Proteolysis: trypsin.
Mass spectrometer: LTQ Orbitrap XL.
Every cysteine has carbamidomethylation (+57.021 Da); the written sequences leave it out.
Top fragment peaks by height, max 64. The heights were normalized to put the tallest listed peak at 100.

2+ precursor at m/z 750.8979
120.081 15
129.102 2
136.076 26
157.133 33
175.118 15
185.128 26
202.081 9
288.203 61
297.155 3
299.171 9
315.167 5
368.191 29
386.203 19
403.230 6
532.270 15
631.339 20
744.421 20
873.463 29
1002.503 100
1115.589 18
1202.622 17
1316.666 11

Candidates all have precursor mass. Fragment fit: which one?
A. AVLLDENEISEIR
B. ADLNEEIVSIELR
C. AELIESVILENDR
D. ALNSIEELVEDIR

ALNSIEELVEDIR, option D. The number of matched b and y ions is 2 for A, 2 for B, 1 for C and 14 for D.

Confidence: 99%
Peak identities: 157.133 (a2), 175.118 (y1), 185.128 (b2), 202.081 (NS internal), 288.203 (y2), 297.155 (LNS-H2O internal), 299.171 (b3), 315.167 (LNS internal), 368.191 (b4-H2O), 386.203 (b4), 403.230 (y3), 532.270 (y4), 631.339 (y5), 744.421 (y6), 873.463 (y7), 1002.503 (y8), 1115.589 (y9), 1202.622 (y10), 1316.666 (y11)